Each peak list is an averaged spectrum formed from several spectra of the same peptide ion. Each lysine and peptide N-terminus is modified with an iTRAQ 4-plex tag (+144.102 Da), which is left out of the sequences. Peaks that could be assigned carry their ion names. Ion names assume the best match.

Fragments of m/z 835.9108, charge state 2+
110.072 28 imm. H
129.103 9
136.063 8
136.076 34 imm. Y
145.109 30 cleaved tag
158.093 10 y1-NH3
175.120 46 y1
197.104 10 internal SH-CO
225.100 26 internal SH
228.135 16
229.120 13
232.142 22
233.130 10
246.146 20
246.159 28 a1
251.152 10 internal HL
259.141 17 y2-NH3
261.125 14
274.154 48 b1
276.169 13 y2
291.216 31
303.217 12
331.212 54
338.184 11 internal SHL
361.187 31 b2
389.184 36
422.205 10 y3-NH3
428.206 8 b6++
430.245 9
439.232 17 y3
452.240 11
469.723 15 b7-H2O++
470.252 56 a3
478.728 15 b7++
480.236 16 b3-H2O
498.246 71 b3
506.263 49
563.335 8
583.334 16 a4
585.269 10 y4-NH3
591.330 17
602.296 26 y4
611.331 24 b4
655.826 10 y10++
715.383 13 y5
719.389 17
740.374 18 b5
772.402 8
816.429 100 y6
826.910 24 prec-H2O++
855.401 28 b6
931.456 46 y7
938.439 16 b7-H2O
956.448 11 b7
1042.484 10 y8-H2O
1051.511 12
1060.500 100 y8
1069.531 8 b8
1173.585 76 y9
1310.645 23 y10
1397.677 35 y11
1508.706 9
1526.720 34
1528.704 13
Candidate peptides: {"ESHLEDTIYYTR": "almost certain, 99%"}
Mods: only the fixed ones | Theoretical neutral mass: 1669.8070 Da | Matched intensity: 73% | Backbone bonds with an ion: 11 of 11 | Order not shown by the fragments: none

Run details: The specimen is from Plasmodium falciparum. Fragmentation | HCD.